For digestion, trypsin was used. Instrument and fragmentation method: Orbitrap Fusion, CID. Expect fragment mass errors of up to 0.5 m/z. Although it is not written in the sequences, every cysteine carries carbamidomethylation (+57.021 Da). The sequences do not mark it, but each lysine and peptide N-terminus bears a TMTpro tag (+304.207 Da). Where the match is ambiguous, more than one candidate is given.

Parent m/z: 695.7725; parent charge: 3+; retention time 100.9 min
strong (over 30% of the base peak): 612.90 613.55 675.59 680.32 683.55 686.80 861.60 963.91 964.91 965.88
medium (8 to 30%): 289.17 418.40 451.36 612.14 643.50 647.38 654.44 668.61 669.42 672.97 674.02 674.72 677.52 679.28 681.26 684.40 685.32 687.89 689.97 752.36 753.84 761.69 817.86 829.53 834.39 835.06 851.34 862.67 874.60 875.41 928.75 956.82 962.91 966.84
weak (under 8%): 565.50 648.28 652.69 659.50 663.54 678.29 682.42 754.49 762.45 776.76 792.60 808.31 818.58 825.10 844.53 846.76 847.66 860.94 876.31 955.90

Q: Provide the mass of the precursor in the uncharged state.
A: Taking the proton mass 1.00728 off the m/z and then multiplying by 3 gives 2084.296 Da.

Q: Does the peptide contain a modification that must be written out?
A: No, none to report.

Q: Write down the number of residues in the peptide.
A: 10 residues in total.

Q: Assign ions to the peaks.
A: 612.90 [b5^2]; 861.60 [y5]; 689.97 [precursor-H2O^3]; 647.38 [y6^2]; 862.67 [y5 iso1]; 451.36 [y1]; 834.39 [y9^2]; 418.40 [b1]; 753.84 [b8^2]; 817.86 [b9^2]; 844.53 [y5-NH3]; 792.60 [b4]; 565.50 [b2]

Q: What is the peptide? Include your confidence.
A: LFQVKPANQK - probable

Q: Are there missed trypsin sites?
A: Count: 0.

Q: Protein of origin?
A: Meiosis-specific coiled-coil domain-containing protein MEIOC (MEIOC, A2RUB1), residues 371 to 380.

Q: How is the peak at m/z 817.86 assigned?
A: m/z 817.86 = b9^2; the first 9 residues (LFQVKPANQ), charge 2+.

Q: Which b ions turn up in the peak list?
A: b1, b2, b4, b5, b8 and b9.